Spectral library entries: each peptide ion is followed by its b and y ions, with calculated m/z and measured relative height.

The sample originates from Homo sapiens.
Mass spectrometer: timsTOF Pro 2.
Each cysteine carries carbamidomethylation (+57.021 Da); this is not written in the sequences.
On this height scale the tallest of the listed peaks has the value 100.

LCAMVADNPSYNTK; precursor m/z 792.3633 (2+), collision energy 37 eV
```
274.122|52 b2
345.159|100 b3
362.203|66 y3
476.200|47 b4
525.267|44 y4
575.268|26 b5
612.299|25 y5
646.305|47 b6
709.352|88 y6
761.332|21 b7
823.394|23 y7
875.375|45 b8
938.421|47 y8
1009.458|42 y9
1108.527|49 y10
1239.567|34 y11
1310.604|17 y12
```

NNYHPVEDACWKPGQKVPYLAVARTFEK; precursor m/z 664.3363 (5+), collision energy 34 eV
```
392.156|17 b3
461.261|19 y8^2
485.207|17 b8^2
517.803|26 y9^2
524.271|20 y4
529.215|16 b4
599.335|17 y10^2
626.268|28 b5
647.861|100 y11^2
680.373|16 y5
697.396|16 y12^2
725.337|20 b6
751.410|20 y6
761.443|17 y13^2
806.354|17 b13^2
850.478|5 y7
854.379|23 b7
898.894|16 b15^2
902.509|26 y16^2
921.515|20 y8
962.942|13 b16^2
969.406|15 b8
1034.599|25 y9
1040.443|18 b9
1142.534|20 b19^2
1197.663|13 y10
1200.474|20 b10
1234.594|2 b21^2
1294.715|19 y11
```

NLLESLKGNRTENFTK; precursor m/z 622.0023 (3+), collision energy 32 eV
```
341.218|30 b3
470.261|68 b4
509.272|48 y4
533.767|53 y9^2
557.293|12 b5
597.815|38 y10^2
654.357|28 y11^2
670.377|52 b6
697.873|37 y12^2
739.362|29 y6
762.394|100 y13^2
808.923|12 b14^2
818.936|58 y14^2
875.478|26 y15^2
895.463|19 y7
1066.528|28 y9
1194.623|30 y10
1394.739|25 y12
```

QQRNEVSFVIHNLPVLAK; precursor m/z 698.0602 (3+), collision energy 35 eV
```
413.226|17 b3
421.709|96 b7^2
446.274|54 y8^2
495.244|77 b8^2
502.816|39 y9^2
527.355|68 y5
544.778|83 b9^2
625.885|85 y11^2
656.311|28 b5
669.401|32 y12^2
669.849|78 b11^2
726.871|100 b12^2
754.482|77 y7
755.379|65 b6
783.413|100 b13^2
842.411|64 b7
881.473|76 b15^2
891.541|55 y8
938.015|83 b16^2
973.534|86 b17^2
982.557|38 y17^2
989.480|68 b8
1004.625|43 y9
1088.548|63 b9
1103.693|37 y10
1201.632|36 b10
1337.794|57 y12
```

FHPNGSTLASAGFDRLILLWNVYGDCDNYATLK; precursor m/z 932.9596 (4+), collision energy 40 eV
```
260.197|30 y2
285.135|40 b2
361.245|47 y3
427.711|75 b8^2
432.282|53 y4
578.751|68 y10^2
595.345|25 y5
660.282|100 y11^2
709.388|34 y6
779.873|33 b15^2
836.416|80 b16^2
854.416|29 b8
892.958|98 b17^2
925.453|26 b9
949.500|38 b18^2
972.962|58 y16^2
984.445|30 y8
1006.042|78 b19^2
1083.522|6 b11
1099.081|81 b20^2
1099.472|20 y9
1140.543|27 b12
1156.103|50 b21^2
1156.494|79 y10
1205.637|44 b22^2
1287.169|44 b23^2
1315.679|22 b24^2
1319.557|19 y11
1359.173|43 y23^2
1373.193|20 b25^2
1418.626|44 y12
1532.669|45 y13
1558.740|49 b15
```

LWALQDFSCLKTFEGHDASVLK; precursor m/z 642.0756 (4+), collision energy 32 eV
```
300.171|58 b2
371.208|21 b3
484.292|50 b4
612.350|21 b5
727.377|48 b6
732.371|100 b12^2
802.909|35 y14^2
826.442|23 y8
846.425|42 y15^2
919.959|53 y16^2
955.484|25 y9
977.472|42 y17^2
1041.502|28 y18^2
1102.553|42 y10
1203.600|30 y11
```

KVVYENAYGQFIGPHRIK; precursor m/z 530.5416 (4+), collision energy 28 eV
```
277.182|45 y4^2
325.708|59 y5^2
327.239|28 b3
354.219|59 y6^2
410.761|63 y7^2
416.298|51 y3
484.295|38 y8^2
490.302|35 b4
548.325|56 y9^2
553.357|32 y4
576.788|49 b10^2
576.835|74 y10^2
619.345|43 b5
650.410|33 y5
658.367|100 y11^2
693.886|34 y12^2
707.431|56 y6
733.388|35 b6
735.375|30 b13^2
750.907|46 y13^2
804.425|33 b7
820.515|33 y7
967.488|23 b8
967.584|46 y8
```

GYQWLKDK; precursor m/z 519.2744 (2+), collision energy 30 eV
```
262.140|24 y2
349.151|11 b3
390.235|8 y3
503.319|40 y4
535.230|12 b4
648.314|4 b5
689.398|100 y5
817.457|32 y6
891.436|13 b7
```

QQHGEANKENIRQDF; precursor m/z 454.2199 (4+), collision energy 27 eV
```
257.124|25 b2
525.272|79 y8^2
565.273|46 y4
617.812|95 y10^2
651.285|40 b6
678.357|20 y5
710.844|100 y12^2
765.327|46 b7
779.374|66 y13^2
792.400|63 y6
893.422|80 b8
921.442|42 y7
1049.537|57 y8
```

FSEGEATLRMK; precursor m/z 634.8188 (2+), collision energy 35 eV
```
235.108|32 b2
278.153|46 y2
364.150|24 b3
421.172|48 b4
434.254|44 y3
547.338|81 y4
550.214|43 b5
621.251|25 b6
648.386|80 y5
719.423|78 y6
848.466|34 y7
905.487|100 y8
991.484|17 b9
1034.530|77 y9
1121.562|69 y10
```

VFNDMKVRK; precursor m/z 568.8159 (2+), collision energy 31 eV
```
247.144|41 b2
361.187|84 b3
402.282|52 y3
476.214|55 b4
530.377|85 y4
607.254|35 b5
661.418|100 y5
735.349|43 b6
776.445|38 y6
834.418|57 b7
890.488|75 y7
990.519|46 b8
1037.556|59 y8
```

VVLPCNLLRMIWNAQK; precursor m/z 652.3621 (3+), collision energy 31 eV
```
312.228|26 b3
346.208|18 y3
460.251|18 y4
523.782|43 y8^2
569.312|28 b5
646.331|18 y5
693.887|22 y11^2
759.415|16 y6
773.903|26 y12^2
796.439|41 b7
822.429|100 y13^2
878.971|3 y14^2
904.987|23 b15^2
928.505|24 y15^2
1046.556|16 y8
```